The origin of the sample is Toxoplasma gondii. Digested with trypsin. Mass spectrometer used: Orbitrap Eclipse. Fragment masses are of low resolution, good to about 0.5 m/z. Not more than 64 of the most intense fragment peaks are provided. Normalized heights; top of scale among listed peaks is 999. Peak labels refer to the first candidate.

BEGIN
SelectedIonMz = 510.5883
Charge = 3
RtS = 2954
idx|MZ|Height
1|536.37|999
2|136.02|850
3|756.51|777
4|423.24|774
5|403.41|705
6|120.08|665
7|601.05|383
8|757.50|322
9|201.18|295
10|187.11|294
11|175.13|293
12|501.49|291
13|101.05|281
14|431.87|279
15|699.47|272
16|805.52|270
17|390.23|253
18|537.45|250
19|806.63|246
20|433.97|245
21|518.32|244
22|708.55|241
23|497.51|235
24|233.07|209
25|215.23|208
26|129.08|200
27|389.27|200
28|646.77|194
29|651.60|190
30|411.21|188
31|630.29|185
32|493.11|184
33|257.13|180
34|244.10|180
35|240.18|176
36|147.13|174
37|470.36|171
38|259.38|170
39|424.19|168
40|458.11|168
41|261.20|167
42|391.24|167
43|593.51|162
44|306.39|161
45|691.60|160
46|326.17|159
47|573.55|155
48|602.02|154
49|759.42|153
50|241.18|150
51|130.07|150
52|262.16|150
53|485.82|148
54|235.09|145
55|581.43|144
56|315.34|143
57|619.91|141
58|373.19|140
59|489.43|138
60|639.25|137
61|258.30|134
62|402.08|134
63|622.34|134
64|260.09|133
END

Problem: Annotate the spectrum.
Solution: y1 at 175.13; y3 at 423.24; y4 at 536.37; y5 at 699.47; y6 at 756.51; b3 at 390.23; b4 at 518.32; b3-NH3 at 373.19; F immonium at 120.08; Y immonium at 136.02; y3 M+1 at 424.19; y4 M+1 at 537.45; y6 M+1 at 757.50

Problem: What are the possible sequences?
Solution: FNQQQQGYLFTR [99%]

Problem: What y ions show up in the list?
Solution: y1, y3, y4, y5 and y6.

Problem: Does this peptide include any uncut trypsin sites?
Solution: Zero.

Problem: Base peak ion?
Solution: m/z: 536.37 | Ion: y4 | Description: the last 4 residues (LFTR), charge 1+